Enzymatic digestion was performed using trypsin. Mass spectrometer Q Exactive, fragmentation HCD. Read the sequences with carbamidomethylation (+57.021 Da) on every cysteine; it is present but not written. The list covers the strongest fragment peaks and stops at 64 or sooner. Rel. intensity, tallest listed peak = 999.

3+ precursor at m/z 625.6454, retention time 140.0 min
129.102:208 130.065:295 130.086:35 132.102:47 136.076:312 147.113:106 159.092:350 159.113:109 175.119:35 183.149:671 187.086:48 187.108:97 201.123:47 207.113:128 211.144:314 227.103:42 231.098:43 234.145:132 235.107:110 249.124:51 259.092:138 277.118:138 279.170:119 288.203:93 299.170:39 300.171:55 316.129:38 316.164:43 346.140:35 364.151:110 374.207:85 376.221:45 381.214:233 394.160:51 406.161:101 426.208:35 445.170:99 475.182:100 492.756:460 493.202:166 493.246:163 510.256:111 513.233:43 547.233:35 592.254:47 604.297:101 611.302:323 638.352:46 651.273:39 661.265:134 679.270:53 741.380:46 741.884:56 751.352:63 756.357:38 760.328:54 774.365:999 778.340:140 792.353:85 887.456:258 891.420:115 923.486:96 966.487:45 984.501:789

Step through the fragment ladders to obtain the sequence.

The precursor ion (m/z 625.6454, charge 3+) has a neutral mass of 1873.914 Da.

The y ladder begins at 19.018 (water plus a proton) and is read from the C-terminus:
y1 147.113: +128.095 = K
y2 234.145: +87.032 = S
y3 381.214: +147.069 = F
y4 510.256: +129.042 = E
y5 611.302: +101.046 = T
y6 774.365: +163.063 = Y
y7 887.456: +113.091 = L/I
y8 984.501: +97.045 = P
Final y -> MH+: 890.42 = a gap, not read here

Start at 1.007 (a proton) and follow the b series from the N-terminus:
b2 187.108: +186.101 = a gap, perhaps S + V
b ion 778.340: +591.232 = a gap, not read here
b ion 891.420: +113.080 = L/I

Together the steps give (186.101 Da)(591.232 Da)LPLYTEFSK, with each open stretch written as its mass. L stands for leucine or isoleucine, which have the same mass.

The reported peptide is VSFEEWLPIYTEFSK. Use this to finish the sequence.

The gap of 186.101 is VS, calculated 186.100.
The gap of 591.232 is FEEW, calculated 591.233.
The peptide's calculated mass is 1873.914 Da.

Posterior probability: 0.99
Annotation: 147.113 = y(1), 234.145 = y(2), 381.214 = y(3), 510.256 = y(4), 611.302 = y(5), 774.365 = y(6), 887.456 = y(7), 984.501 = y(8), 492.756 = y(8)(2+), 187.108 = b(2), 778.340 = b(6), 891.420 = b(7), 129.102 = y(1)-H2O, 130.086 = y(1)-NH3, 756.357 = y(6)-H2O, 966.487 = y(8)-H2O, 316.164 = b(3)-H2O, 760.328 = b(6)-H2O, 159.113 = a(2), 183.149 = internal-LP-CO, 207.113 = internal-SF-CO, 211.144 = internal-LP, 231.098 = internal-TE, 235.107 = internal-SF, 249.124 = internal-FE-CO, 259.092 = internal-EE, 277.118 = internal-FE, 300.171 = internal-WL, 316.129 = internal-EW, 346.140 = internal-SFE-H2O, 364.151 = internal-SFE, 374.207 = internal-PIY, 394.160 = internal-YTE, 406.161 = internal-FEE, 445.170 = internal-EEW, 604.297 = internal-PIYTE, 136.076 = Imm-Y, 159.092 = Imm-W